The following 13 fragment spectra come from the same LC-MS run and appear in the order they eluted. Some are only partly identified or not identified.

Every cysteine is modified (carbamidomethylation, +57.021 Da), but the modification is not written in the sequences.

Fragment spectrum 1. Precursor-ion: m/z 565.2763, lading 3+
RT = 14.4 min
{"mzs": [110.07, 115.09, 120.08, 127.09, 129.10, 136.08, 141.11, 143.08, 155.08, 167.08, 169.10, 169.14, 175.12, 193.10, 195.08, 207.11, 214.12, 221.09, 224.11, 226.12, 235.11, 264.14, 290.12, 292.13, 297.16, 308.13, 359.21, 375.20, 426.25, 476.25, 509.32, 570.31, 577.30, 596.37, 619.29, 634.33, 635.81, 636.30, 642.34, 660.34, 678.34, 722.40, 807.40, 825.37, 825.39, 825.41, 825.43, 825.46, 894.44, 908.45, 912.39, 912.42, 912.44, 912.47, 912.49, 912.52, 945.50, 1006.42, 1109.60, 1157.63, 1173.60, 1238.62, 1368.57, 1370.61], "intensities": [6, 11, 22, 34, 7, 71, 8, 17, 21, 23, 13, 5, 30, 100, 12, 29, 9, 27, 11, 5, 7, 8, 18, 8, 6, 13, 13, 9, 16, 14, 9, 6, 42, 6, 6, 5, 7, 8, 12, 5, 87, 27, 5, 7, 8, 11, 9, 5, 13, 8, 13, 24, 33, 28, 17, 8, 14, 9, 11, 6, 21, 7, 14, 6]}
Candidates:
- AAAATAPPS[+79.9663]PGPAQPGPR [very likely]
Elemental formula: C70H113N22O25P
Bond coverage: 6 of 17
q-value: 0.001
Protein match: Sterile alpha motif domain-containing protein 1 (Samd1, D3YXK1)
Organism: Mus musculus
Labelled peaks: y1 at 175.12, y7 at 722.40, b2 at 143.08, y4 at 426.25, y10-H3PO4 at 945.50, a2 at 115.09, b3 at 214.12, y12++ at 619.29, y12-H3PO4++ at 570.31

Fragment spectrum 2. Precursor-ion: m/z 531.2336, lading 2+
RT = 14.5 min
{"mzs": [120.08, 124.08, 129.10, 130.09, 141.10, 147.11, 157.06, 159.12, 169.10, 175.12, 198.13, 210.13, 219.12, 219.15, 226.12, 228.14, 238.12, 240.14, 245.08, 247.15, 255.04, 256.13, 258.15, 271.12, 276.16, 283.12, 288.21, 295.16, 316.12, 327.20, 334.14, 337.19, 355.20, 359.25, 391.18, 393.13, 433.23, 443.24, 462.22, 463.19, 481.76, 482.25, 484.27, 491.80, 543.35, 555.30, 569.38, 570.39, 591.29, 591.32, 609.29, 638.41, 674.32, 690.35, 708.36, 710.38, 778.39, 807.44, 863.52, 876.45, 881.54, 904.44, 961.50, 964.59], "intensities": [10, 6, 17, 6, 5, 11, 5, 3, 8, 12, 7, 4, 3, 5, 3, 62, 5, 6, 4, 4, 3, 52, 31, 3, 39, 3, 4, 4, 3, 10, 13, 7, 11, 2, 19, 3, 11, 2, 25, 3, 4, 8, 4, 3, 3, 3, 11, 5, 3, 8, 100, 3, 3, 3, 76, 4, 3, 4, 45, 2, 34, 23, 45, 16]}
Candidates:
- SS[+79.9663]VVFADEK [likely]
- S[+79.9663]SVVFADEK [long shot]
Protein match: Dedicator of cytokinesis protein 2 (Dock2, Q8C3J5)
Organism: Mus musculus
Labelled peaks for the leading candidate: y5 at 609.29, y6 at 708.36, b3-H3PO4 at 256.13, y2 at 276.16, y2-H2O at 258.15, y4 at 462.22, y3 at 391.18, y1-H2O at 129.10, FAD internal at 334.14, b4-H3PO4 at 355.20, y1 at 147.11, F immonium at 120.08, precursor-H3PO4++ at 482.25, y1-NH3 at 130.09, b2-H3PO4 at 157.06, y7 at 807.44, b2 at 255.04, FADE internal at 463.19, y6-H2O at 690.35, y8-H3PO4 at 876.45

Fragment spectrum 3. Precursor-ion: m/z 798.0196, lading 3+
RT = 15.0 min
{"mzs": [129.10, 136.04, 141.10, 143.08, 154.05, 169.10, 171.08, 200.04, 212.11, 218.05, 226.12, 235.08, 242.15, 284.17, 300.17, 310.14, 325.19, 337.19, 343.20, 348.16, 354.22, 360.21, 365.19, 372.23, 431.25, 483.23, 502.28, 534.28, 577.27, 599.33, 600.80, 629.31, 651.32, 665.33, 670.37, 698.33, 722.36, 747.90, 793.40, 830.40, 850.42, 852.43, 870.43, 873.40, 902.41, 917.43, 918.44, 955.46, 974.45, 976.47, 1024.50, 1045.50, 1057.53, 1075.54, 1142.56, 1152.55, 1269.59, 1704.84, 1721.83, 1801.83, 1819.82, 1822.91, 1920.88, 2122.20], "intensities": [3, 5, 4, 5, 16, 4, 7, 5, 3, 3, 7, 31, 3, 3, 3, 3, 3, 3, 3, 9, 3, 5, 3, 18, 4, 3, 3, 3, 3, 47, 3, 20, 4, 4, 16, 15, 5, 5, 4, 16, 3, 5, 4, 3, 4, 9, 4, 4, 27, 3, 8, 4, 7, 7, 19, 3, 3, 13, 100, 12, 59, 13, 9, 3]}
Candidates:
- STAGS[+79.9663]PPAAAGSGTGPAGSCAPAAGAGR [toss-up]
- S[+79.9663]TAGSPPAAAGSGTGPAGSCAPAAGAGR [long shot]
- ST[+79.9663]AGSPPAAAGSGTGPAGSCAPAAGAGR [long shot]
Protein match: Glucocorticoid-induced transcript 1 protein (Glcci1, Q8K3I9)
Organism: Mus musculus
Labelled peaks for the leading candidate: y7 at 599.33, y11 at 974.45, y13 at 1142.56, y8 at 670.37, y9 at 830.40, y10 at 917.43, GPA internal at 226.12, b2-H2O at 171.08, b9-H3PO4 at 722.36, y4 at 360.21, y5 at 431.25, b10-H3PO4 at 793.40, b8-H3PO4 at 651.32, y12 at 1045.50, y6 at 502.28, b11-H3PO4 at 850.42, b15-H3PO4 at 1152.55, y7++ at 300.17, b6-H3PO4 at 483.23

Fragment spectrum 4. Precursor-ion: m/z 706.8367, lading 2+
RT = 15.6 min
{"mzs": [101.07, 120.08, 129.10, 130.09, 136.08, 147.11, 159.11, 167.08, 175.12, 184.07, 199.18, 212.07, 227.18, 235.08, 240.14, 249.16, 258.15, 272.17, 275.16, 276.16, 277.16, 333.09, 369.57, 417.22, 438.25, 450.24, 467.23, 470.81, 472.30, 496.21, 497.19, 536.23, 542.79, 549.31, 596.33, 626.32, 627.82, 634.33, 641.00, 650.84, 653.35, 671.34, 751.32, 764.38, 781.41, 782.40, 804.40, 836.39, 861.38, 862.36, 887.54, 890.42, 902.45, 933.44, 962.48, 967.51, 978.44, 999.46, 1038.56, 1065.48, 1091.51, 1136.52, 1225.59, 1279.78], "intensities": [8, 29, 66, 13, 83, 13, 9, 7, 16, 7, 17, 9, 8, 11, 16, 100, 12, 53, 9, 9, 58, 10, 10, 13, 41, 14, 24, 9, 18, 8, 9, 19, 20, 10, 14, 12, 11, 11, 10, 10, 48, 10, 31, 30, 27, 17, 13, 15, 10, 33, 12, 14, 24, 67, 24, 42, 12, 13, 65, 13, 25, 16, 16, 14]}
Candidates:
- YIASVQGSAPS[+79.9663]PR [near certain]
Elemental formula: C58H94N17O22P
Bond coverage: 7 of 12
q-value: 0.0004
Protein match: E3 SUMO-protein ligase RanBP2 (Ranbp2, Q9ERU9)
Organism: Mus musculus
Labelled peaks: a2 at 249.16, Y immonium at 136.08, y11-H3PO4 at 1038.56, b2 at 277.16, y2 at 272.17, y7-H3PO4 at 653.35, y10-H3PO4 at 967.51, y4-H3PO4 at 438.25, y8-NH3 at 862.36, y7 at 751.32, y8-H3PO4 at 781.41, y4 at 536.23, y1 at 175.12, y11 at 1136.52, ASV-H2O internal at 240.14, y10 at 1065.48, b4-H2O at 417.22, ASV internal at 258.15, y9 at 978.44, y8-H2O at 861.38, Q immonium at 101.07

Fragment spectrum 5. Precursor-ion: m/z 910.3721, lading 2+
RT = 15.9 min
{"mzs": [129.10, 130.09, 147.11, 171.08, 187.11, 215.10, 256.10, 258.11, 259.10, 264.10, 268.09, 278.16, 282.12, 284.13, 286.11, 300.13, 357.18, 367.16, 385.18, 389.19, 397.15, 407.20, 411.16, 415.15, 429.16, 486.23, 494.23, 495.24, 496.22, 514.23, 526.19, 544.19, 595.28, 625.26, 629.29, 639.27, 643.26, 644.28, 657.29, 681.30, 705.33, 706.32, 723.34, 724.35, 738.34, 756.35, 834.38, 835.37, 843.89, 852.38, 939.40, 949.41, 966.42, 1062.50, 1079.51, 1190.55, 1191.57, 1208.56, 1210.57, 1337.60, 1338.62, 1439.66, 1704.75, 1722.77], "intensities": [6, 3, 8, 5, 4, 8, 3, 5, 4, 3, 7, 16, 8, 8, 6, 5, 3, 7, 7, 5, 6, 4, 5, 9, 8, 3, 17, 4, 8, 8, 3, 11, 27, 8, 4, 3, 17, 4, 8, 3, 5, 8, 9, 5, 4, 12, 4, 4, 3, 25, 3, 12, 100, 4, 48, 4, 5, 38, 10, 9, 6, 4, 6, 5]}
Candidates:
- VDS[+79.9663]TEEINEQTSEMK [very likely]
Elemental formula: C69H115N18O35PS
Bond coverage: 11 of 14
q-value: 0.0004
Protein match: Rho GTPase-activating protein 30 (Arhgap30, Q640N3)
Organism: Mus musculus
Labelled peaks: y8 at 966.42, y9 at 1079.51, y10 at 1208.56, y5 at 595.28, y7 at 852.38, y4 at 494.23, b6-H3PO4 at 643.26, y2 at 278.16, b7-H3PO4 at 756.35, y11 at 1337.60, y6 at 723.34, y1 at 147.11, b2 at 215.10, y6-H2O at 705.33, y10-H2O at 1190.55, y7-H2O at 834.38, y1-NH3 at 130.09

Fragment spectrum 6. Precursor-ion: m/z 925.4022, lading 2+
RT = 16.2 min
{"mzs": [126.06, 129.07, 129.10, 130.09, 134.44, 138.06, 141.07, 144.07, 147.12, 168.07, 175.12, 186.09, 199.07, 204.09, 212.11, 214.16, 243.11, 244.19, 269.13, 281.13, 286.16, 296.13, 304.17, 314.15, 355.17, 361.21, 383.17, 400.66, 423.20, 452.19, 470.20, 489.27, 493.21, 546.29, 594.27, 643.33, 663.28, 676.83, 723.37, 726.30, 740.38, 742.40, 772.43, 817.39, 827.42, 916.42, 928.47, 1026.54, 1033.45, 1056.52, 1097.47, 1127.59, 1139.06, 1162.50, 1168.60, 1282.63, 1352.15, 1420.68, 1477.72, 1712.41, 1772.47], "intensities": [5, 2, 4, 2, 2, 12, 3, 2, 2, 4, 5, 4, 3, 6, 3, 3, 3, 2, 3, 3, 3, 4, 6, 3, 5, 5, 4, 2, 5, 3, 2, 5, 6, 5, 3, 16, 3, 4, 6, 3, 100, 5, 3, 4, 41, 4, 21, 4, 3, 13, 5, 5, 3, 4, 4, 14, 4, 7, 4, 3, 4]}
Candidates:
- GGAAGSS[+79.9663]PEQTSPPGGAWR [likely]
- GGAAGS[+79.9663]SPEQTSPPGGAWR [long shot]
Protein match: non-specific serine/threonine protein kinase (Mapkapk2, A0A4P3APB9)
Organism: Mus musculus
Labelled peaks for the leading candidate: y7 at 740.38, y8 at 827.42, y9 at 928.47, y6 at 643.33, y12 at 1282.63, y10 at 1056.52, y7-NH3 at 723.37, y1 at 175.12, y4 at 489.27, y5 at 546.29, y2 at 361.21, b6-H2O at 383.17, b3 at 186.09, PGG internal at 212.11, b5 at 314.15, b7-H3PO4 at 470.20, GA internal at 129.07

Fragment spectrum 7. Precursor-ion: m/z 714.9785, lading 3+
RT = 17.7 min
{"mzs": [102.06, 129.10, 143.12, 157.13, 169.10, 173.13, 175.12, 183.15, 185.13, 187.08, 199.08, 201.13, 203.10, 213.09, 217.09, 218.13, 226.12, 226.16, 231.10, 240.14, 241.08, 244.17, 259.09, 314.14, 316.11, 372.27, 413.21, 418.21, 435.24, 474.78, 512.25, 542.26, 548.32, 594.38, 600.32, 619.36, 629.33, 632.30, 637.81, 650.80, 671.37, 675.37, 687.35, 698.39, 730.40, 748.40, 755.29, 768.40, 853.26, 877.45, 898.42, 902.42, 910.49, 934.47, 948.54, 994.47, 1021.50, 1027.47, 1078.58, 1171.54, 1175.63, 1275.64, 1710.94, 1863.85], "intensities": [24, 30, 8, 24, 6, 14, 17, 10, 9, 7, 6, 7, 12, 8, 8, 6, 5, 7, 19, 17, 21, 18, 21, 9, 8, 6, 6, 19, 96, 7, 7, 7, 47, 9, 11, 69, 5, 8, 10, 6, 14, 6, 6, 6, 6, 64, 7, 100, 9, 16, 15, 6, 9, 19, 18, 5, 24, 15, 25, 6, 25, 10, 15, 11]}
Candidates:
- GPS[+79.9663]PSS[+79.9663]PTPPPAAAPAEQAPR [long shot]
- GPSPS[+79.9663]S[+79.9663]PTPPPAAAPAEQAPR [long shot]
- GPSPSS[+79.9663]PT[+79.9663]PPPAAAPAEQAPR [long shot]
- GPS[+79.9663]PS[+79.9663]SPTPPPAAAPAEQAPR [long shot]
Labelled peaks for the leading candidate: y7 at 768.40, y11 at 1078.58, y12 at 1175.63, E immonium at 102.06, y1 at 175.12, y5 at 600.32, y9 at 910.49, b8-H2O at 853.26, y14++ at 687.35, y18-H2O++ at 902.42, y20-H3PO4++ at 994.47

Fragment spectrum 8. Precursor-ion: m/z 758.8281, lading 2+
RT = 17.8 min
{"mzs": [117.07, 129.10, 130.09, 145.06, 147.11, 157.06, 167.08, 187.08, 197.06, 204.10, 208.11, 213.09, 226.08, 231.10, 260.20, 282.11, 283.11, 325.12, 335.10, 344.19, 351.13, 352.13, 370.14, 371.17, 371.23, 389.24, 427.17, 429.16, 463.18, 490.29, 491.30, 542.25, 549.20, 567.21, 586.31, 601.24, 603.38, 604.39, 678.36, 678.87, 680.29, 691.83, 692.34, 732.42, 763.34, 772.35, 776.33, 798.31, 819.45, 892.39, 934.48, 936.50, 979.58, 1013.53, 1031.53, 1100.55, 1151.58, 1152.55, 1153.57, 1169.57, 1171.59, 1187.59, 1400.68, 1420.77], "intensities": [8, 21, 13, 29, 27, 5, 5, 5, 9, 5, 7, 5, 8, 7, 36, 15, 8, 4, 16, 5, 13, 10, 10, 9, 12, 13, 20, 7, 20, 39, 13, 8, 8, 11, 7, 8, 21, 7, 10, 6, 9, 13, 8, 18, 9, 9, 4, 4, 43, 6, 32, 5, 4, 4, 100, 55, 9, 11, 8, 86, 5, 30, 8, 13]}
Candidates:
- SGSSS[+79.9663]PDSEITELK [very likely]
- SGSS[+79.9663]SPDSEITELK [long shot]
Elemental formula: C58H98N15O30P
Bond coverage: 10 of 13
Protein match: CTP synthase 1 (Ctps1, P70698)
Organism: Mus musculus
Labelled peaks for the leading candidate: y9 at 1031.53, y10-H3PO4 at 1100.55, y7 at 819.45, y4 at 490.29, y2 at 260.20, y8 at 934.48, y11-H3PO4 at 1187.59, b2 at 145.06, y1 at 147.11, y1-H2O at 129.10, y5 at 603.38, y6 at 732.42, y3 at 389.24, y1-NH3 at 130.09, y3-H2O at 371.23, a2 at 117.07, PDSEI internal at 542.25, PDSE internal at 429.16, TE internal at 231.10, a3 at 204.10, y9-H2O at 1013.53

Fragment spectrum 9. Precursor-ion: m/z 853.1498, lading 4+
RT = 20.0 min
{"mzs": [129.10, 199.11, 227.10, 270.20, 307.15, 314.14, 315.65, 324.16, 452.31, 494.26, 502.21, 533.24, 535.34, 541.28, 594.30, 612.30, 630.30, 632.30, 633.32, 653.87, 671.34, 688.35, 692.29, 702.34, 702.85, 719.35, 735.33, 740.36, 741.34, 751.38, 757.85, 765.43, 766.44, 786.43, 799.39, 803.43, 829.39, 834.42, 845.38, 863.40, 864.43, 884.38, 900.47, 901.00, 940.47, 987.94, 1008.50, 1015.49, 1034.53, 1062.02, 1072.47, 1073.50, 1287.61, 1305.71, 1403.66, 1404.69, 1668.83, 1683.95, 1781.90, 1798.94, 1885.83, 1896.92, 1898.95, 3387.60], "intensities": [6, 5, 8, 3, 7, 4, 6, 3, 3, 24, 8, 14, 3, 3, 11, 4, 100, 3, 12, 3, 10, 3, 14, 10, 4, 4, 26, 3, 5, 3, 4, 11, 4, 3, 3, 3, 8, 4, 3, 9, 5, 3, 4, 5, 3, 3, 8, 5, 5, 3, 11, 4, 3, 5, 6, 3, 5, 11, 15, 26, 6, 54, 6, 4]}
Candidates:
- RLS[+79.9663]LTPDPEKGEPPALDPESQGGEAQPPECK [likely]
- RLSLT[+79.9663]PDPEKGEPPALDPESQGGEAQPPECK [long shot]
Protein match: FK506-binding protein 15 (Fkbp15, Q6P9Q6)
Organism: Mus musculus
Labelled peaks for the leading candidate: y5 at 630.30, b17 at 1896.92, b17-H3PO4 at 1798.94, PPALD internal at 494.26, b16 at 1781.90, y4 at 533.24, b5-H2O at 633.32, y10 at 1072.47, b7-H3PO4 at 765.43, b12++ at 702.34, b7 at 863.40, y7 at 829.39, PE internal at 227.10, y2 at 307.15, b12 at 1403.66, y5++ at 315.65, y1-H2O at 129.10, b15 at 1668.83, y6-NH3 at 741.34, b12-H3PO4 at 1305.71, y5-H2O at 612.30, b4-H3PO4 at 452.31, b17-NH3++ at 940.47, b2 at 270.20, b19++ at 1062.02, y6-H2O at 740.36, b14++ at 799.39, EPP internal at 324.16

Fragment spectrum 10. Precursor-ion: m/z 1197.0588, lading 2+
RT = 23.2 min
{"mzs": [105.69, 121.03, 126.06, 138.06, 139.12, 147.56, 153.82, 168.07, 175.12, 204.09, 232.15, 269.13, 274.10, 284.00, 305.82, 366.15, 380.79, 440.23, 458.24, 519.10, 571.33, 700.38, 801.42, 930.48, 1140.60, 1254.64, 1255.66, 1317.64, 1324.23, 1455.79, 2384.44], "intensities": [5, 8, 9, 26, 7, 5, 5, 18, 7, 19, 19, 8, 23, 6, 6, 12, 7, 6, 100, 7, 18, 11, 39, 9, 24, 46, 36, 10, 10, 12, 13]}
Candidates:
- LGADGAGSTES[+79.9663]LGGPLETELPEGR [toss-up]
- LGADGAGS[+79.9663]TESLGGPLETELPEGR [long shot]
- LGADGAGST[+79.9663]ESLGGPLETELPEGR [long shot]
Protein match: Coiled-coil domain-containing protein 88B (Ccdc88b, Q4QRL3)
Organism: Mus musculus
Labelled peaks for the leading candidate: y4 at 458.24, y12 at 1254.64, y7 at 801.42, y10 at 1140.60, y2 at 232.15, y6 at 700.38, y1 at 175.12, y4-H2O at 440.23

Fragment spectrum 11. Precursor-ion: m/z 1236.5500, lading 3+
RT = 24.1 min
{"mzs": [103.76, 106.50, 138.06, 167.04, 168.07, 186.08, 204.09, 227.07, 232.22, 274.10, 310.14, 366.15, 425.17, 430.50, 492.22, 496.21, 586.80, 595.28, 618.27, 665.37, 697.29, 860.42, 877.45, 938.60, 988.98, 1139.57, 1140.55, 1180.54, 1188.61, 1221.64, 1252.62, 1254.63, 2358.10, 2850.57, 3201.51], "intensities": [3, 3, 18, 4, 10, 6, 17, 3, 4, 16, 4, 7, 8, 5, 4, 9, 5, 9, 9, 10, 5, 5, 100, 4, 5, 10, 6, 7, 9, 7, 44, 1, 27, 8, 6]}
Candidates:
- GTSVM[+15.9949]VTHYFLPPDDAVQSDDDS[+79.9663]GTVPDYNQLK [long shot]
- GTSVM[+15.9949]VTHYFLPPDDAVQS[+79.9663]DDDSGTVPDYNQLK [long shot]
- GTSVM[+15.9949]VTHYFLPPDDAVQSDDDSGT[+79.9663]VPDYNQLK [long shot]
Labelled peaks for the leading candidate: y7 at 877.45, b11 at 1252.62, y5 at 665.37, b11-CH4SO at 1188.61, y7-NH3 at 860.42, PPD internal at 310.14, b5 at 492.22

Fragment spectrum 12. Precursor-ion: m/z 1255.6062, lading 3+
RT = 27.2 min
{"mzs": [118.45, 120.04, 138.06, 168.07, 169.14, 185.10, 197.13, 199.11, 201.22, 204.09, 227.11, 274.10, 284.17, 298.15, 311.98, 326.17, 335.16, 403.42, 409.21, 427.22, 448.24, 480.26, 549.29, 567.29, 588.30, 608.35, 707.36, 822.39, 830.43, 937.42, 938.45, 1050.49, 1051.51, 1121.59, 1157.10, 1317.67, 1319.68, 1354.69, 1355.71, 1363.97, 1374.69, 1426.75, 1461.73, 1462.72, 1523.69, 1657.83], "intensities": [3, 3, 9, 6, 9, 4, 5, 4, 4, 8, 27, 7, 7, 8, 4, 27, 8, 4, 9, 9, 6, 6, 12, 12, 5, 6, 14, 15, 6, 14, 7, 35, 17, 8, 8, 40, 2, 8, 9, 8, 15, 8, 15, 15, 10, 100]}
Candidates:
- LAS[+79.9663]PSGSTSSGLEVVAPEVTSAPVSGPGILDDSATICR [toss-up]
- LASPSGS[+79.9663]TSSGLEVVAPEVTSAPVSGPGILDDSATICR [long shot]
- LASPS[+79.9663]GSTSSGLEVVAPEVTSAPVSGPGILDDSATICR [long shot]
- LASPSGSTS[+79.9663]SGLEVVAPEVTSAPVSGPGILDDSATICR [long shot]
Labelled peaks for the leading candidate: y16 at 1657.83, y12 at 1317.67, y9 at 1050.49, PEV internal at 326.17, PE internal at 227.11, y13 at 1374.69, y14 at 1461.73, y7 at 822.39, y8 at 937.42, y6 at 707.36, y4 at 549.29, b16 at 1523.69, PV-CO internal at 169.14, PEVT internal at 427.22, y23++ at 1157.10, APE internal at 298.15, b15-H3PO4 at 1354.69, y22++ at 1121.59, y2 at 335.16, PVS internal at 284.17, y3 at 448.24, PV internal at 197.13, PE-CO internal at 199.11, PS internal at 185.10

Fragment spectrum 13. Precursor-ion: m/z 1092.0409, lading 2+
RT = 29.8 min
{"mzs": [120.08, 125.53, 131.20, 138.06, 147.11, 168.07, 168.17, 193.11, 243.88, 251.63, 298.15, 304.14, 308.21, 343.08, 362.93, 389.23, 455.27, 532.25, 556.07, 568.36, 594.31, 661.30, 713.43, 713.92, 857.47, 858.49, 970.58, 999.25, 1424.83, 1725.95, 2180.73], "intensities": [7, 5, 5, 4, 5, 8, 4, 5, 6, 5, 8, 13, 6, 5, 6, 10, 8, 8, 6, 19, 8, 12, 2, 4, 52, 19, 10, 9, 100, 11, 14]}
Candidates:
- S[+79.9663]FSLDEPPLFIPDNIATVK [toss-up]
- SFS[+79.9663]LDEPPLFIPDNIATVK [long shot]
Protein match: PHD finger protein 3 (Phf3, B2RQG2)
Organism: Mus musculus
Labelled peaks for the leading candidate: y13 at 1424.83, y8 at 857.47, y9 at 970.58, b5-H3PO4 at 532.25, F immonium at 120.08, y1 at 147.11

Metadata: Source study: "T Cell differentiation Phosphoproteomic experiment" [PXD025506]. The sample derives from Mus musculus. Cells lysed in SDS, S-trap digestion with trypsin, C18 desalting, Fe-NTA phosphopeptide enrichment on AssayMAP Bravo; nanoACQUITY C18 100-min gradient, Q Exactive positive mode DDA, PEAKS label-free quantitation. Sample conditions: strain: D10.G4.1 T cell line; material: CD4+ T cells; time: 10 min; medium: RPMI 1640 with 10% fetal bovine serum and IL-2; extract: Fe-NTA phosphopeptide enrichment of tryptic digest. Digestion was done with trypsin. Which instrument? Q Exactive HF.